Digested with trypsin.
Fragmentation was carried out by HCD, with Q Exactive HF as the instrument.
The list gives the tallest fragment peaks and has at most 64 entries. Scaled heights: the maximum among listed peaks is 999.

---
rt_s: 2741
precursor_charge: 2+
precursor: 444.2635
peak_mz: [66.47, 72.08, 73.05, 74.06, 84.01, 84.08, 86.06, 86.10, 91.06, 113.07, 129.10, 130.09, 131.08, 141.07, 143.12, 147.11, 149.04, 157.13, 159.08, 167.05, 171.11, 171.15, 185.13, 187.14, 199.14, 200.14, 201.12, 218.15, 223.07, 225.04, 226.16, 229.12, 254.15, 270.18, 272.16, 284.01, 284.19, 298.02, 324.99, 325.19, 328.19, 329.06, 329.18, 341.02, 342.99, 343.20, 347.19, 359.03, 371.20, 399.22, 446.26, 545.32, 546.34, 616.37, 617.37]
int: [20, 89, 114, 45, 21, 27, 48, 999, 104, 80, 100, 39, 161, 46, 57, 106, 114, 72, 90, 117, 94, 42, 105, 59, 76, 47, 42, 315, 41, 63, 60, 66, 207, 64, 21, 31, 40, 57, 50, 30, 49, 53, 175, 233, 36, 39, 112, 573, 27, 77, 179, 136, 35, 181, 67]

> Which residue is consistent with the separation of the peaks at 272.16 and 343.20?
Difference 71.04, in line with alanine (A) (residue mass 71.04).

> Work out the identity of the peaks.
147.11 = y(1); 218.15 = y(2); 347.19 = y(3); 446.26 = y(4); 545.32 = y(5); 616.37 = y(6); 159.08 = b(2); 272.16 = b(3); 343.20 = b(4); 129.10 = y(1)-H2O; 130.09 = y(1)-NH3; 200.14 = y(2)-H2O; 201.12 = y(2)-NH3; 329.18 = y(3)-H2O; 141.07 = b(2)-H2O; 254.15 = b(3)-H2O; 325.19 = b(4)-H2O; 131.08 = a(2); 143.12 = internal-AV-CO; 157.13 = internal-IA-CO; 171.11 = internal-AV; 171.15 = internal-VV-CO; 185.13 = internal-IA; 199.14 = internal-VV; 229.12 = internal-VE; 270.18 = internal-AVV; 328.19 = internal-VVE; 399.22 = internal-AVVE; 72.08 = Imm-V; 74.06 = Imm-T; 84.08 = Imm-K-NH3; 86.10 = Imm-L/I

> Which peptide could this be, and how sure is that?
  GTIAVVEAK 99%

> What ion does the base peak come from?
The peak at m/z 86.10 belongs to Imm-L/I, i.e. the immonium ion of leucine or isoleucine.